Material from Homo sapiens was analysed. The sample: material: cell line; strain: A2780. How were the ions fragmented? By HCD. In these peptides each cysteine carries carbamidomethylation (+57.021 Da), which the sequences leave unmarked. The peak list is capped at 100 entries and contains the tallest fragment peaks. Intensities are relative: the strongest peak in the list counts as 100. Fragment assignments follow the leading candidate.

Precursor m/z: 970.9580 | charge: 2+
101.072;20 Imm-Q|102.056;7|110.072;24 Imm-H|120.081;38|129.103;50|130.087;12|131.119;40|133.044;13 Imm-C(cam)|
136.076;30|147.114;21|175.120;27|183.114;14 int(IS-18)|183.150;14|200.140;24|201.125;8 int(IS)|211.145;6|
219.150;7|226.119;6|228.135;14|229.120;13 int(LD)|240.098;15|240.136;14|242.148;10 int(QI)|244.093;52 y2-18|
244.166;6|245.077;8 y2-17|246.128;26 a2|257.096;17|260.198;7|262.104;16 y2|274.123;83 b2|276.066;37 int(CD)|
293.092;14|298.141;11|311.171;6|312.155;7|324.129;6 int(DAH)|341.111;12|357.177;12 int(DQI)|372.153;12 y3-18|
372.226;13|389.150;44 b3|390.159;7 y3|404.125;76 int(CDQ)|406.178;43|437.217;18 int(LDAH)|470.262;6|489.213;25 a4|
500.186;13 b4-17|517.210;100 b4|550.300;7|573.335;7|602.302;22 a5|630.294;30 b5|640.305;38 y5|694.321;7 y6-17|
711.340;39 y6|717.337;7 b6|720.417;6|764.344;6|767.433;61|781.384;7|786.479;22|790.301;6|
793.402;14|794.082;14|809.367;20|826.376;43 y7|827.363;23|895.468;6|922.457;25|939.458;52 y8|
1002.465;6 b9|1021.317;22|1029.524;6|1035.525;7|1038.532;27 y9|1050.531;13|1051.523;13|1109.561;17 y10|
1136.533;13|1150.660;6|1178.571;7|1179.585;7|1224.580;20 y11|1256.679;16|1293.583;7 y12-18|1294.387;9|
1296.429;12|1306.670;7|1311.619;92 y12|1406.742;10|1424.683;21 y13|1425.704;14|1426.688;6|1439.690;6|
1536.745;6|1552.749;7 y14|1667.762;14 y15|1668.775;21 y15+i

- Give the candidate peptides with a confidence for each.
  ICDQISDAVLDAHLQQD
Reliability: 0.99

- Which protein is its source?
  S-adenosylmethionine synthase isoform type-2 (MAT2A, P31153), residues 33 to 49.

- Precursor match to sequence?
  By calculation the m/z is 970.9546, which means an error of +3.5 ppm.

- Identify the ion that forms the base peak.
  m/z 517.210, ion b4, the first 4 residues (ICDQ), charge 1+.